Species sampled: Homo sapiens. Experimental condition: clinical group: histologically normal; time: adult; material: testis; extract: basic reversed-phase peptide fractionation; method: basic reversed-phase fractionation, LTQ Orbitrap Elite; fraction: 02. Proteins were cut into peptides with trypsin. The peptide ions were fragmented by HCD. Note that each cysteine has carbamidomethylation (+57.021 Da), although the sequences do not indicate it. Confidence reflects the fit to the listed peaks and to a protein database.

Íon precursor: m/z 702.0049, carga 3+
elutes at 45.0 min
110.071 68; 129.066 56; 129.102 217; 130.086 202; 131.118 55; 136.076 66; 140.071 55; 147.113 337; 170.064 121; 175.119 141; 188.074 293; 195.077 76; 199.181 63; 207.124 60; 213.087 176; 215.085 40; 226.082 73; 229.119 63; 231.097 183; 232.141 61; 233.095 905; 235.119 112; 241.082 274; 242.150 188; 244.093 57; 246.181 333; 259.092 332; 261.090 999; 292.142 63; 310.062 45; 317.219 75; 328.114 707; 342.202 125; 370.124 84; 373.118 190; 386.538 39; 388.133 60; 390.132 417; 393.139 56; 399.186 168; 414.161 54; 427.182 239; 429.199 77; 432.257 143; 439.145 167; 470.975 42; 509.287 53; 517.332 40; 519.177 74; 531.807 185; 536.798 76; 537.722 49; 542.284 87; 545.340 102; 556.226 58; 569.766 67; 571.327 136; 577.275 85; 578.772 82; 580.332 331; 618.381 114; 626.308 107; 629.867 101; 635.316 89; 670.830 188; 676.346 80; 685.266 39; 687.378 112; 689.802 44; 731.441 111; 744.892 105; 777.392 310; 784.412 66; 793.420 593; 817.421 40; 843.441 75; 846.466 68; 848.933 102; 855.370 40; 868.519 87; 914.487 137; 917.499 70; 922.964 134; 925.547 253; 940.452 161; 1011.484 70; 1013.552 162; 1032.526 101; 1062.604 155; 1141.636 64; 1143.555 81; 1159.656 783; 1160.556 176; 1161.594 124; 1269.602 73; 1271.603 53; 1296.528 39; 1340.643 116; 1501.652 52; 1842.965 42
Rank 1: MEEEPDDVPHGHITSLAVK
Confidence in the match: 99%
Molecular formula: C90H142N24O32S; Calculated mass: 2102.9943 Da; Bonds covered: 15 of 18; Species: Homo sapiens; Stretches of unproven order: M1-E2, H12-I13, S15-L16
Identified fragments: 110.071 imm. H, 129.102 y1-18, 130.086 y1-17, 147.113 y1, 207.124 internal PH-28, 213.087 internal PD, 231.097 internal EE-28, 233.095 a2, 235.119 internal PH, 241.082 internal EE-18, 246.181 y2, 259.092 internal EE, 261.090 b2, 292.142 internal PHG, 317.219 y3, 328.114 internal PDD, 370.124 internal EEE-18, 388.133 internal EEE, 390.132 b3, 427.182 internal PDDV, 429.199 internal PHGH, 517.332 y5, 519.177 b4, 531.807 y10^2+, 542.284 internal PHGHI, 571.327 y11-18^2+, 580.332 y11^2+, 618.381 y6, 629.867 y12^2+, 687.378 y13^2+, 744.892 y14^2+, 784.412 y15-18^2+, 793.420 y15^2+, 848.933 y16-18^2+, 868.519 y8, 925.547 y9, 1062.604 y10, 1141.636 y11-18, 1159.656 y11